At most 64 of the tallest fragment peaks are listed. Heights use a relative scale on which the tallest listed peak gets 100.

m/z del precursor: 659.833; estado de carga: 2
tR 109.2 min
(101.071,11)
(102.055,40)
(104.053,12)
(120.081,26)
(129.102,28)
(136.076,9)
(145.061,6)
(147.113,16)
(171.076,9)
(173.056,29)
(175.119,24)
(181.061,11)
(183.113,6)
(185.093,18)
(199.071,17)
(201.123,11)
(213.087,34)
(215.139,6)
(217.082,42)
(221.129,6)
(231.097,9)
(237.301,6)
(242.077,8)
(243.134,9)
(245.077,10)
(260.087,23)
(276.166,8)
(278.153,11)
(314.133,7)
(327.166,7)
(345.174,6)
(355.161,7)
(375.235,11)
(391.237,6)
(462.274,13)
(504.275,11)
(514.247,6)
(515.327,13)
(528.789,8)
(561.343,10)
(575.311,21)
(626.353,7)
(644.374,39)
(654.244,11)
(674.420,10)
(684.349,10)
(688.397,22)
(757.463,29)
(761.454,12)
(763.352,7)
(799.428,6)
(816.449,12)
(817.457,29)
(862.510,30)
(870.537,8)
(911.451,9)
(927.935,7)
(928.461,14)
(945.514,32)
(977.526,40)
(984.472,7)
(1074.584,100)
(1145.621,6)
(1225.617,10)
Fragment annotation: y1 147.11, y2 278.15, y3 391.24, y4 462.27, y5 561.34, y6 674.42, y7 761.45, y8 862.51, y9 977.53, y10 1074.58, b2 245.08, y1-H2O 129.10, y10-H2O++ 528.79, a2 217.08, a3 314.13, int. PDTSL 514.25, immonium E 102.06, immonium M 104.05
Candidate: DEPDTSLVALMK
Chance of being right: 99%
PTMs: none
Elemental formula: C56H95N13O21S
Calculated mass: 1317.6486 Da
Intensity explained: 39%
Backbone bonds with an ion: 10 of 11
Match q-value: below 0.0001
Taxon: Rattus norvegicus
Measured neutral mass: 1317.651 Da
Likely co-fragmented peptide: TDKPRPEDKDDLDVTELSNEELLEQLVR [z=5] - y1 175.12, b3 345.17, y4 515.33, y5 644.37, y7 870.54

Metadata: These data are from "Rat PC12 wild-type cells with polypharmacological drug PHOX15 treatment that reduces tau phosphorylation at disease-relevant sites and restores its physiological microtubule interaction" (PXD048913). This one is from Rattus norvegicus. The digest was prepared with trypsin. The mass spectrometer used for acquisition was Q Exactive.